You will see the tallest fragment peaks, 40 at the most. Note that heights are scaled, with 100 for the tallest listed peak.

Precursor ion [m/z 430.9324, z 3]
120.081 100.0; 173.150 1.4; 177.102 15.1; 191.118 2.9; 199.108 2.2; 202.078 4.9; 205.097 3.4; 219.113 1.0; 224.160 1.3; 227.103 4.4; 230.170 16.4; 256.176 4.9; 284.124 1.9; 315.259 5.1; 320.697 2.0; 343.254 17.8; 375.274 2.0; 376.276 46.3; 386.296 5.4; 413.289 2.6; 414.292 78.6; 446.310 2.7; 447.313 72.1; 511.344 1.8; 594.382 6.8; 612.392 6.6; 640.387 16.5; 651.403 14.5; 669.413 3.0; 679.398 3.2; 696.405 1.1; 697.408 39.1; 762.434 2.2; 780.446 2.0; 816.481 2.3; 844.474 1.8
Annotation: y1 +K[TMT6plex] 376.28 | y2 +A 447.31 | y2++ 224.16 | y3 +F 594.38 | y4 +G 651.40 | y5 +E 780.45 | b1 +[TMT6plex]-L 343.25 | b2 +A 414.29 | b3 +P 511.34 | b4 +E 640.39 | b5 +G 697.41 | b6 +F 844.47 | y5-H2O 762.43 | b5-H2O 679.40 | a1 315.26 | a2 386.30 | a4 612.39 | a5 669.41 | a6 816.48 | int(GF-CO) 177.10 | int(FA-CO) 191.12 | int(PE-CO) 199.11 | int(GF) 205.10 | int(FA) 219.11 | int(PE) 227.10 | int(PEG) 284.12 | immonium F 120.08 | intact tag 230.17
ID: [TMT6plex]-LAPEGFAK[TMT6plex] (confidence 99%)
Mods: a TMT 6/10/11-plex tag on the N-terminus and a TMT 6/10/11-plex tag on K8; Formula: C55[13C]8H101N11[15N]2O15; Calculated mass: 1289.7749 Da; Error: +0.4 ppm; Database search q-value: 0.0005; Measured neutral mass: 1289.775 Da; Stretches of unproven order: none

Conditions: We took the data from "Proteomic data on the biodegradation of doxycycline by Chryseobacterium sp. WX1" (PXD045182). Organism of origin: Chryseobacterium sp. P567. Conditions of this sample: strain: WX1; material: cells; time: 24 h; medium: doxycycline degradation medium. The protease used was trypsin. The spectra come from Orbitrap Exploris 480, and fragmentation was by HCD.